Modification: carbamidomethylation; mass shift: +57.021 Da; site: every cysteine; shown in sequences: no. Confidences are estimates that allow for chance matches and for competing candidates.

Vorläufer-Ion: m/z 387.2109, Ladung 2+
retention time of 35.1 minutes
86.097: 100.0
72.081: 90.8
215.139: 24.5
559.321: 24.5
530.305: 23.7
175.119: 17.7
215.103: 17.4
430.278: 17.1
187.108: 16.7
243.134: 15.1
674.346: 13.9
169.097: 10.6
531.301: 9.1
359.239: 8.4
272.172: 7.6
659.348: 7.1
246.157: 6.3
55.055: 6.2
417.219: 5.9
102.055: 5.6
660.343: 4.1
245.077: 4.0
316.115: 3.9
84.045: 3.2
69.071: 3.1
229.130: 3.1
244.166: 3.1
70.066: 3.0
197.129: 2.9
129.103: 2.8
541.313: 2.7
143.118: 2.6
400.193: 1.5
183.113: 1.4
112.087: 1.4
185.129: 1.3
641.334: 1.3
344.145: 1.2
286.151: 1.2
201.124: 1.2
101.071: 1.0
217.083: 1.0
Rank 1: VDEALAR
Probability: 99%
Alternative assignments: none found
Mods: none
Chemical formula: C32H56N10O12
Intensity explained: 71%
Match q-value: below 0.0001
Protein match: PvdL (pvdL, Q9I157)
Residues: 902-908
Neutral mass: 772.407 Da
Order not fixed by the main ion series: none
Annotation:
86.097: 100.0 = L/I immonium
72.081: 90.8 = V immonium
215.139: 24.5 = ?
559.321: 24.5 = y(5)
530.305: 23.7 = ?
175.119: 17.7 = y(1)
215.103: 17.4 = b(2)
430.278: 17.1 = y(4)
187.108: 16.7 = a(2)
243.134: 15.1 = ?
674.346: 13.9 = y(6)
169.097: 10.6 = ?
531.301: 9.1 = ?
359.239: 8.4 = y(3)
272.172: 7.6 = ?
659.348: 7.1 = ?
246.157: 6.3 = y(2)
55.055: 6.2 = ?
417.219: 5.9 = ?
102.055: 5.6 = E immonium
660.343: 4.1 = ?
245.077: 4.0 = int. DE
316.115: 3.9 = int. DEA
84.045: 3.2 = E-H2O immonium
69.071: 3.1 = ?
229.130: 3.1 = y(2)-NH3
244.166: 3.1 = ?
70.066: 3.0 = ?
197.129: 2.9 = ?
129.103: 2.8 = ?
541.313: 2.7 = y(5)-H2O
143.118: 2.6 = ?
400.193: 1.5 = ?
183.113: 1.4 = ?
112.087: 1.4 = R-NH3 immonium
185.129: 1.3 = int. AL
641.334: 1.3 = ?
344.145: 1.2 = b(3)
286.151: 1.2 = ?
201.124: 1.2 = ?
101.071: 1.0 = ?
217.083: 1.0 = int. DE-CO

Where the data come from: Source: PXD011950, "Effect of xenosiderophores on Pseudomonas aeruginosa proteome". Sample source (organism): Pseudomonas aeruginosa PAO1. Cells lysed by sonication; protein precipitated with ammonium acetate in methanol, reduced, alkylated and digested with trypsin; nanoLC-MS/MS on an EASY-nLC 1000 with a Q Exactive Plus, label-free shotgun proteomics. Experimental condition: strain: PAO1; material: cell lysate; medium: iron-starvation medium. Digestion enzyme: trypsin.